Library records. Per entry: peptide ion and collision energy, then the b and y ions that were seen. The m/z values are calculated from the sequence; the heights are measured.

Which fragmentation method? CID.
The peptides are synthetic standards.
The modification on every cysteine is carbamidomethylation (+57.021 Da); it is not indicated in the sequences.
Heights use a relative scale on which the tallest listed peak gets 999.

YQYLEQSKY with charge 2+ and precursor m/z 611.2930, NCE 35
pic 182.081 intensité 34 y1
pic 263.137 intensité 1 y4 2+
pic 292.129 intensité 432 b2
pic 310.176 intensité 50 y2
pic 384.200 intensité 1 y6 2+
pic 397.208 intensité 83 y3
pic 455.193 intensité 196 b3
pic 465.732 intensité 6 y7 2+
pic 520.756 intensité 133 b8 2+
pic 525.267 intensité 99 y4
pic 529.761 intensité 25 y8 2+
pic 568.277 intensité 107 b4
pic 654.309 intensité 194 y5
pic 697.319 intensité 112 b5
pic 767.393 intensité 252 y6
pic 825.378 intensité 97 b6
pic 912.410 intensité 123 b7
pic 930.457 intensité 999 y7
pic 1040.505 intensité 135 b8
pic 1058.515 intensité 17 y8

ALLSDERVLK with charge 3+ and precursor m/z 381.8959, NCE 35
pic 147.113 intensité 10 y1
pic 180.136 intensité 1 y3 2+
pic 185.128 intensité 149 b2
pic 258.187 intensité 2 y4 2+
pic 260.197 intensité 1 y2
pic 298.213 intensité 22 b3
pic 322.708 intensité 168 y5 2+
pic 359.265 intensité 11 y3
pic 385.245 intensité 1 b4
pic 393.211 intensité 2 b7 2+
pic 423.738 intensité 156 y7 2+
pic 442.745 intensité 2 b8 2+
pic 480.280 intensité 999 y8 2+
pic 499.287 intensité 5 b9 2+
pic 500.271 intensité 38 b5
pic 515.366 intensité 12 y4
pic 536.822 intensité 31 y9 2+
pic 629.314 intensité 1 b6
pic 644.409 intensité 2 y5
pic 759.436 intensité 1 y6
pic 846.468 intensité 1 y7
pic 884.484 intensité 1 b8

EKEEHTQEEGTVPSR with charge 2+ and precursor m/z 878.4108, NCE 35
pic 262.151 intensité 71 y2
pic 359.204 intensité 999 y3
pic 387.187 intensité 101 b3
pic 458.272 intensité 206 y4
pic 559.320 intensité 39 y5
pic 599.255 intensité 53 b10 2+
pic 616.341 intensité 684 y6
pic 653.289 intensité 221 b5
pic 745.384 intensité 637 y7
pic 749.842 intensité 130 y13 2+
pic 754.337 intensité 195 b6
pic 791.355 intensité 36 b14 2+
pic 813.890 intensité 514 y14 2+
pic 1002.485 intensité 434 y9
pic 1011.438 intensité 89 b8
pic 1103.533 intensité 785 y10
pic 1140.480 intensité 310 b9
pic 1197.502 intensité 98 b10
pic 1240.592 intensité 626 y11
pic 1298.550 intensité 120 b11
pic 1369.634 intensité 223 y12
pic 1397.618 intensité 680 b12
pic 1498.677 intensité 134 y13
pic 1581.703 intensité 68 b14

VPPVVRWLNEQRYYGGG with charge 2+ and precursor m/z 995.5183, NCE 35
pic 294.181 intensité 8 b3
pic 353.146 intensité 61 y4
pic 393.250 intensité 115 b4
pic 465.209 intensité 23 y8 2+
pic 474.295 intensité 14 b8 2+
pic 492.318 intensité 81 b5
pic 516.209 intensité 62 y5
pic 522.231 intensité 47 y9 2+
pic 531.316 intensité 22 b9 2+
pic 648.419 intensité 129 b6
pic 659.867 intensité 93 b11 2+
pic 671.812 intensité 135 y11 2+
pic 672.310 intensité 135 y6
pic 737.917 intensité 337 b12 2+
pic 749.863 intensité 88 y12 2+
pic 799.397 intensité 173 y13 2+
pic 800.369 intensité 750 y7
pic 819.449 intensité 288 b13 2+
pic 834.498 intensité 115 b7
pic 897.458 intensité 291 y15 2+
pic 900.981 intensité 216 b14 2+
pic 929.411 intensité 385 y8
pic 929.492 intensité 385 b15 2+
pic 945.984 intensité 396 y16 2+
pic 947.583 intensité 312 b8
pic 958.002 intensité 663 b16 2+
pic 1043.454 intensité 228 y9
pic 1061.625 intensité 144 b9
pic 1156.538 intensité 152 y10
pic 1190.668 intensité 999 b10
pic 1318.727 intensité 127 b11
pic 1342.617 intensité 484 y11
pic 1474.828 intensité 45 b12
pic 1498.719 intensité 21 y12
pic 1597.787 intensité 12 y13
pic 1637.891 intensité 14 b13
pic 1793.908 intensité 34 y15

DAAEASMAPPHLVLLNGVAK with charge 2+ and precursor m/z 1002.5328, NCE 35
pic 317.218 intensité 4 y3
pic 374.240 intensité 10 y4
pic 387.151 intensité 28 b4
pic 458.188 intensité 48 b5
pic 488.283 intensité 17 y5
pic 532.335 intensité 8 y10 2+
pic 545.220 intensité 17 b6
pic 580.861 intensité 9 y11 2+
pic 596.277 intensité 13 b12 2+
pic 601.367 intensité 19 y6
pic 629.388 intensité 60 y12 2+
pic 676.261 intensité 34 b7
pic 702.353 intensité 13 b14 2+
pic 714.451 intensité 30 y7
pic 730.426 intensité 28 y14 2+
pic 747.298 intensité 85 b8
pic 773.942 intensité 37 y15 2+
pic 809.461 intensité 74 y16 2+
pic 813.519 intensité 59 y8
pic 844.351 intensité 28 b9
pic 844.427 intensité 28 b17 2+
pic 873.982 intensité 36 y17 2+
pic 909.501 intensité 31 y18 2+
pic 926.603 intensité 39 y9
pic 929.480 intensité 19 b19 2+
pic 941.403 intensité 23 b10
pic 945.019 intensité 59 y19 2+
pic 1063.662 intensité 42 y10
pic 1078.462 intensité 20 b11
pic 1160.715 intensité 65 y11
pic 1191.546 intensité 23 b12
pic 1257.768 intensité 999 y12
pic 1290.615 intensité 39 b13
pic 1328.805 intensité 168 y13
pic 1403.699 intensité 27 b14
pic 1459.845 intensité 47 y14
pic 1516.783 intensité 41 b15
pic 1546.877 intensité 45 y15
pic 1617.915 intensité 15 y16
pic 1630.826 intensité 21 b16
pic 1687.847 intensité 5 b17
pic 1746.957 intensité 1 y17
pic 1786.916 intensité 16 b18
pic 1857.953 intensité 27 b19

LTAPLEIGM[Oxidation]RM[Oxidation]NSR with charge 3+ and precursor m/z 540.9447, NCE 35
pic 175.119 intensité 9 y1
pic 188.601 intensité 3 y3 2+
pic 215.139 intensité 80 b2
pic 262.118 intensité 2 y4 2+
pic 262.151 intensité 2 y2
pic 286.176 intensité 10 b3
pic 340.169 intensité 2 y5 2+
pic 376.194 intensité 6 y3
pic 383.229 intensité 3 b4
pic 413.687 intensité 4 y6 2+
pic 442.197 intensité 19 y7 2+
pic 496.313 intensité 9 b5
pic 498.739 intensité 36 y8 2+
pic 523.229 intensité 34 y4
pic 563.261 intensité 21 y9 2+
pic 619.803 intensité 14 y10 2+
pic 623.320 intensité 2 b11 2+
pic 625.356 intensité 6 b6
pic 668.329 intensité 405 y11 2+
pic 679.330 intensité 22 y5
pic 680.342 intensité 14 b12 2+
pic 703.848 intensité 999 y12 2+
pic 723.858 intensité 13 b13 2+
pic 738.440 intensité 10 b7
pic 754.371 intensité 175 y13 2+
pic 795.461 intensité 9 b8
pic 826.366 intensité 3 y6
pic 883.387 intensité 4 y7
pic 942.496 intensité 1 b9
pic 996.471 intensité 1 y8
pic 1125.514 intensité 1 y9
pic 1245.633 intensité 1 b11

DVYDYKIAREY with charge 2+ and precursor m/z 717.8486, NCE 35
pic 215.103 intensité 75 b2
pic 311.124 intensité 7 y2
pic 378.166 intensité 76 b3
pic 390.224 intensité 31 y6 2+
pic 449.221 intensité 2 b7 2+
pic 467.225 intensité 219 y3
pic 471.756 intensité 314 y7 2+
pic 484.740 intensité 1 b8 2+
pic 493.193 intensité 252 b4
pic 529.269 intensité 143 y8 2+
pic 538.262 intensité 579 y4
pic 562.790 intensité 259 b9 2+
pic 610.801 intensité 999 y9 2+
pic 627.312 intensité 288 b10 2+
pic 651.346 intensité 822 y5
pic 656.256 intensité 152 b5
pic 660.335 intensité 481 y10 2+
pic 779.441 intensité 481 y6
pic 784.351 intensité 22 b6
pic 897.435 intensité 205 b7
pic 942.504 intensité 623 y7
pic 968.472 intensité 79 b8
pic 1057.531 intensité 284 y8
pic 1124.573 intensité 62 b9
pic 1220.595 intensité 144 y9
pic 1253.616 intensité 6 b10

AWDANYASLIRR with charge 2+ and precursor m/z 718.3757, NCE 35
pic 258.124 intensité 31 b2
pic 331.220 intensité 9 y2
pic 358.232 intensité 9 y6 2+
pic 373.151 intensité 51 b3
pic 439.764 intensité 22 y7 2+
pic 444.188 intensité 21 b4
pic 444.304 intensité 21 y3
pic 496.785 intensité 31 y8 2+
pic 532.304 intensité 999 y9 2+
pic 557.388 intensité 18 y4
pic 558.231 intensité 17 b5
pic 589.817 intensité 112 y10 2+
pic 631.320 intensité 21 b11 2+
pic 644.420 intensité 34 y5
pic 682.857 intensité 43 y11 2+
pic 721.294 intensité 1 b6
pic 792.331 intensité 9 b7
pic 878.521 intensité 16 y7
pic 879.363 intensité 40 b8
pic 992.447 intensité 41 b9
pic 992.564 intensité 41 y8
pic 1063.601 intensité 24 y9
pic 1105.531 intensité 5 b10
pic 1178.628 intensité 8 y10
pic 1261.632 intensité 84 b11

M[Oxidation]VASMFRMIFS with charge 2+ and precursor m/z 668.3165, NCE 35
pic 247.111 intensité 46 b2
pic 253.118 intensité 298 y2
pic 318.148 intensité 53 b3
pic 327.176 intensité 7 y5 2+
pic 366.202 intensité 15 y3
pic 405.180 intensité 13 b4
pic 420.199 intensité 94 b7 2+
pic 466.230 intensité 9 y7 2+
pic 485.719 intensité 128 b8 2+
pic 497.243 intensité 38 y4
pic 536.221 intensité 48 b5
pic 542.261 intensité 443 b9 2+
pic 545.265 intensité 27 y9 2+
pic 615.795 intensité 829 b10 2+
pic 653.344 intensité 92 y5
pic 683.289 intensité 24 b6
pic 800.412 intensité 112 y6
pic 839.390 intensité 67 b7
pic 931.453 intensité 69 y7
pic 970.431 intensité 111 b8
pic 1018.485 intensité 149 y8
pic 1083.515 intensité 999 b9
pic 1089.522 intensité 135 y9
pic 1230.583 intensité 2 b10